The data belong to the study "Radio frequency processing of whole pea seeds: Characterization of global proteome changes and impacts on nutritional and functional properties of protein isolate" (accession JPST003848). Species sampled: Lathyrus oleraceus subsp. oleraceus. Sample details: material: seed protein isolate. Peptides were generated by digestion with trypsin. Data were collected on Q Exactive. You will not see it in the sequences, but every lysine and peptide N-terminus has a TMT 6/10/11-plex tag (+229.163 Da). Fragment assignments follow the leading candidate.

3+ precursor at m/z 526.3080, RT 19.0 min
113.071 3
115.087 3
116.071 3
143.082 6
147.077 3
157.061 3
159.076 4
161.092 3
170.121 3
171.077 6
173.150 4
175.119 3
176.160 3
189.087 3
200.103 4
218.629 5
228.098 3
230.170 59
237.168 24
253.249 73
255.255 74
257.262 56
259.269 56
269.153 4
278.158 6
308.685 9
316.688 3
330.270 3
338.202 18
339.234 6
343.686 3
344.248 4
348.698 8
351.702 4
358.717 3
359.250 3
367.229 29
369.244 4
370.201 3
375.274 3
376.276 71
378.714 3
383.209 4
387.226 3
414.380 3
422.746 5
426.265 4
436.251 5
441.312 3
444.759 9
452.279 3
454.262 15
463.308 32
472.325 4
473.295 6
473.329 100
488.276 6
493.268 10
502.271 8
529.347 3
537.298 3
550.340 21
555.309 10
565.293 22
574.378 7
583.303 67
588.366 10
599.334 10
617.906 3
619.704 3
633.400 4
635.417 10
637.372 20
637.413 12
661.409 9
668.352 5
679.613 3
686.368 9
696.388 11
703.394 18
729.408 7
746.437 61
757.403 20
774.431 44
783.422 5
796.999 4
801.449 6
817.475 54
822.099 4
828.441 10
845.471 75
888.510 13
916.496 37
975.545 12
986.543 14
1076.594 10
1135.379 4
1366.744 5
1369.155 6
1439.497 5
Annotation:
y1 +K	376.28
y2 +P	473.33
y2++	237.17
y3 +T	574.38
y4 +S	661.41
b3++ +RTE	308.69
b4 +S	703.39
b5 +A	774.43
b6 +A	845.47
b8++ +AS	502.27
y1-NH3	359.25
b3-NH3	599.33
b4-NH3	686.37
b4-NH3++	343.69
b5-NH3	757.40
b5-H2O++	378.71
b6-NH3	828.44
b8-H2O++	493.27
a3	588.37
a5	746.44
a6	817.48
whole tag	230.17
Sequence: RTESAAASTPK
P(correct): 99%
Next best: none found
PTMs: only the fixed ones; Elemental formula: C61[13C]8H119N17[15N]2O22; Theoretical neutral mass: 1575.8986 Da; Cleavages seen: 8 of 10; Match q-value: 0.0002; Protein match: Histone H2A (KIW84_057827, A0A9D4X383); Protein positions: 164-174; Protein's organism: Pisum sativum; Stretches of unproven order: R1-E3